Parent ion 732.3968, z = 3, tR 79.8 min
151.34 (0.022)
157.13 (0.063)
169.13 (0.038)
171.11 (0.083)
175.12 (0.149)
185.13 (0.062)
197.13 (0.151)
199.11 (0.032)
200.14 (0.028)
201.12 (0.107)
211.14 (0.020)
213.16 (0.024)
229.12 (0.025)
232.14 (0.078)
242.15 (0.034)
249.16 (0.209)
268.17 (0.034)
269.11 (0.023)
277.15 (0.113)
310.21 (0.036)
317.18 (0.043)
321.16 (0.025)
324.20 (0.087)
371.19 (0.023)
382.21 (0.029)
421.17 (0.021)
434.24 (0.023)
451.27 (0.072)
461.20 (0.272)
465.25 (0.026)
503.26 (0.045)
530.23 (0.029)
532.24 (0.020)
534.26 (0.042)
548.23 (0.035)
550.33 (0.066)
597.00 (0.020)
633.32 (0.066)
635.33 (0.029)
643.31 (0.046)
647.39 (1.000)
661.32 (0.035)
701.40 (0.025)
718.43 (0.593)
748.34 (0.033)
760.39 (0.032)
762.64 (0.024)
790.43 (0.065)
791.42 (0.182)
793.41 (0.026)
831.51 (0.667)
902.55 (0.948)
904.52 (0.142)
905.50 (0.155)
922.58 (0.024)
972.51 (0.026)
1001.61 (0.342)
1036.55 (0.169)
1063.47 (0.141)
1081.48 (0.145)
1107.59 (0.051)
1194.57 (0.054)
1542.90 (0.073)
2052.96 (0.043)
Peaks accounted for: 175.12 y1, 451.27 y3, 550.33 y4, 647.39 y5, 324.20 y5(2+), 718.43 y6, 831.51 y7, 902.55 y8, 1001.61 y9, 277.15 b2, 534.26 b5, 1081.48 b10, 1194.57 b11, 321.16 y2-NH3, 434.24 y3-NH3, 701.40 y6-NH3, 1063.47 b10-H2O, 249.16 a2, 157.13 int(AI-CO), 169.13 int(PV-CO), 171.11 int(VA), 185.13 int(AI), 197.13 int(PV), 199.11 int(PT), 201.12 int(SL), 213.16 int(LV), 268.17 int(APV), 310.21 int(PVI), 421.17 int(YAGE), 461.20 int(PTFD), 548.23 int(PTFDS), 661.32 int(PTFDSL)
Candidate sequences:
1. LYAGEPTFDSLVAIAPVIYR	99%
Monoisotopic mass: 2194.1674 Da; Explained intensity: 78%; Bond coverage: 11 of 19; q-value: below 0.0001; Precursor neutral mass: 2194.169 Da; Order not fixed by the main ion series: L1-Y2, A3-E5, P6-S10, I18-Y19

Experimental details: Sample details: organism: Treponema phagedenis; material: cell pellet. Digestion enzyme: trypsin. The mass spectrometer was Q Exactive.